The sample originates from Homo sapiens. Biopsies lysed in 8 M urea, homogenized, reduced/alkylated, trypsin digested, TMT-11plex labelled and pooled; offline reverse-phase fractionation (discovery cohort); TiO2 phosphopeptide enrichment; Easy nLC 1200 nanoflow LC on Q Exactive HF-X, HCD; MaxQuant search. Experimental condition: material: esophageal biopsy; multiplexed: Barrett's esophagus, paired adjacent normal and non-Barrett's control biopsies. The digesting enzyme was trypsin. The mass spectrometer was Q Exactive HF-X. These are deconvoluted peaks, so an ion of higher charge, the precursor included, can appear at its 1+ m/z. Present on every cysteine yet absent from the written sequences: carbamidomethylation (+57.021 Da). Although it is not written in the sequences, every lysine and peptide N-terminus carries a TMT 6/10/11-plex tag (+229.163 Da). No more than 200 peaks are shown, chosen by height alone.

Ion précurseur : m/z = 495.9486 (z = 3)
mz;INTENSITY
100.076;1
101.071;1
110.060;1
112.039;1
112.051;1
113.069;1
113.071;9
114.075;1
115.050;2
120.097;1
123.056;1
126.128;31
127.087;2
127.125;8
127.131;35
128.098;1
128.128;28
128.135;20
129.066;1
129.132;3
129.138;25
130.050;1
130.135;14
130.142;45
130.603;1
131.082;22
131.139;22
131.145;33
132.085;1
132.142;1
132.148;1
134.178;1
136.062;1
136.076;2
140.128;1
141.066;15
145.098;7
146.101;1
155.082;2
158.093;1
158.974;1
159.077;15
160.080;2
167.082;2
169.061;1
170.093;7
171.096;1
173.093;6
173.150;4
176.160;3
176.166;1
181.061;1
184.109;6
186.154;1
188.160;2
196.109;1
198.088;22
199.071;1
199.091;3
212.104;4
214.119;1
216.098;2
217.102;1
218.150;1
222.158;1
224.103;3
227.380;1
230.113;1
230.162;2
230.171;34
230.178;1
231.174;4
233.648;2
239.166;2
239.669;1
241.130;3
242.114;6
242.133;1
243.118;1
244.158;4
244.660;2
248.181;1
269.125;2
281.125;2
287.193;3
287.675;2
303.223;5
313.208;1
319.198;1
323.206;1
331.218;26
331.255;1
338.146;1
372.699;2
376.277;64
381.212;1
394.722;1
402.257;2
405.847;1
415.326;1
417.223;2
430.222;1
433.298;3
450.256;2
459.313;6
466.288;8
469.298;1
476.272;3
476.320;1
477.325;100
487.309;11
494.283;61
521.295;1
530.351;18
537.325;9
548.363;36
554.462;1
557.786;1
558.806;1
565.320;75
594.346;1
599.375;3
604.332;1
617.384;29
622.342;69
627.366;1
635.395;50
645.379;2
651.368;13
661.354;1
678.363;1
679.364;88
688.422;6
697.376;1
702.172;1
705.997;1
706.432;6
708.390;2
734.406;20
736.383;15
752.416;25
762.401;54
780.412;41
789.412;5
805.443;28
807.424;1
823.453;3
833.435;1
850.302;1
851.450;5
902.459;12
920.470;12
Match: TYAGGTASATK (0.99)
Theoretical neutral mass: 1484.8241 Da | Explained intensity: 85% | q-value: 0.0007 | Protein: Isoform 5 of Calpastatin (CAST, P20810-5) | Protein positions: 60-70
Fragment annotation: AG-CO internal = 101.07, GG internal = 115.05, reporter = 126.13, reporter = 127.13, reporter = 127.13, reporter = 128.13, reporter = 128.14, AG internal = 129.07, reporter = 129.13, reporter = 129.14, reporter = 130.14, reporter = 130.14, GT-CO internal = 131.08, reporter = 131.14, reporter = 131.15, GT-CO internal iso1 = 132.09, reporter iso1 = 132.14, reporter iso1 = 132.15, imm(Y) = 136.08, GT-H2O internal = 141.07, TA-CO internal = 145.10, TA-CO internal iso1 = 146.10, TA-H2O internal = 155.08, GT internal = 159.08, GT internal iso1 = 160.08, TA internal = 173.09, GGT-H2O internal = 198.09, GGT-H2O internal iso1 = 199.09, GTA-H2O internal = 212.10, GGT internal = 216.10, GGT internal iso1 = 217.10, GTA internal = 230.11, y2-H2O++ = 230.16, cleaved tag = 230.17, cleaved tag iso1 = 231.17, y2++ = 239.17, y2++ iso1 = 239.67, a1 = 303.22, b1 = 331.22, y1 = 376.28, y2-H2O = 459.31, a2 = 466.29, b2-H2O = 476.27, y2 = 477.33, b2 = 494.28, y3-H2O = 530.35, a3 = 537.33, y3 = 548.36, b3 = 565.32, a4 = 594.35, b4-H2O = 604.33, y4-H2O = 617.38, b4 = 622.34, y4 = 635.40, a5 = 651.37, b5-H2O = 661.35, b5 = 679.36, y5-H2O = 688.42, y5 = 706.43, a6 = 752.42, b6-H2O = 762.40, b6 = 780.41, a7 = 823.45, b7-H2O = 833.44, b7 = 851.45, b8-H2O = 920.47